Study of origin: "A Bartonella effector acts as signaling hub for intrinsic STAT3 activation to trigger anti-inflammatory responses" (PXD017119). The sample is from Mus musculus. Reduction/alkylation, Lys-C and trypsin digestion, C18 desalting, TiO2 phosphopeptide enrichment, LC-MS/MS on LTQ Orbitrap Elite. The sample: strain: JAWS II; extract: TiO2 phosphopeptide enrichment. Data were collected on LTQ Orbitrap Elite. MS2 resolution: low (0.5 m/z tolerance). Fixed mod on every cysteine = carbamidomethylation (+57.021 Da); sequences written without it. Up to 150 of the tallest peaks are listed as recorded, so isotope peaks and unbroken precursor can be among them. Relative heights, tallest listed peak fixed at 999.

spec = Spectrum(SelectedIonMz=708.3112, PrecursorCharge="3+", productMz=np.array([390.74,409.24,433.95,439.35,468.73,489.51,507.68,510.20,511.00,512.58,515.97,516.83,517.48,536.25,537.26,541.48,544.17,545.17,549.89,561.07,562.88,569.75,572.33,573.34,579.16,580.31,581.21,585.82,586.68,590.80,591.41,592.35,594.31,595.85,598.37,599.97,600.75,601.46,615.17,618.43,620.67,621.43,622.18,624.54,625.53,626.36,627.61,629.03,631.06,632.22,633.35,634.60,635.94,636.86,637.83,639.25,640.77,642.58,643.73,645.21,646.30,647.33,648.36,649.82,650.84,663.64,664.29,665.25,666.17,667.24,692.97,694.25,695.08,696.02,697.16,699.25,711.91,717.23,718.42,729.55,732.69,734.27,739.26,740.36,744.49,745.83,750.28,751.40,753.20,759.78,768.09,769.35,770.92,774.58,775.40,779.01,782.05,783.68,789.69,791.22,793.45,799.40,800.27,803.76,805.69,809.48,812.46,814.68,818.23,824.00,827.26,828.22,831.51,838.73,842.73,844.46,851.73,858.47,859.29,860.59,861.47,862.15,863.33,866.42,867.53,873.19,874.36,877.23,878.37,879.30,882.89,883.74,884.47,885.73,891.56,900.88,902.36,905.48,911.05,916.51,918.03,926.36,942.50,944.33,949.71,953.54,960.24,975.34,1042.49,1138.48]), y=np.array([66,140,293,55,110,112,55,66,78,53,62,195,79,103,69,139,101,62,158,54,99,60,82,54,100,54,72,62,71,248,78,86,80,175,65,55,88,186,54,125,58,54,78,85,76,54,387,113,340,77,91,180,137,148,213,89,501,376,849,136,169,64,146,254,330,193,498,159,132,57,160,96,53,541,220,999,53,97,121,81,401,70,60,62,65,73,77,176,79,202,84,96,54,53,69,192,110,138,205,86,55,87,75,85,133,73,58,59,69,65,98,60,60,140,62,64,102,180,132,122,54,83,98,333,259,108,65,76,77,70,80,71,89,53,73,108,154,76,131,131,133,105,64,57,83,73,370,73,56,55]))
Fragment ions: 409.24 is y(3) +PHR, 769.35 is y(7), 866.42 is y(8) +P, 541.48 is y(10)++ +SQ, 590.80 is y(11)++ +V, 732.69 is y(14)++ +PSV, 789.69 is y(15)++ +N, 873.19 is y(16)++ +S(ph), 916.51 is y(17)++ +S, 960.24 is y(18)++ +S, 1042.49 is b(10), 664.29 is b(14)-H3PO4++, 640.77 is y(12)++ or y(18)+++, 751.40 is b(16)-H3PO4++ or y(7)-H2O
Ranking:
1. GFSSS(ph)NPSVVSQPASSDPHR - low
2. GFSS(ph)SNPSVVSQPASSDPHR - very low
3. GFS(ph)SSNPSVVSQPASSDPHR - very low
Localization is not certain.
Protein's organism: Mus musculus; Neutral mass: 2121.912 Da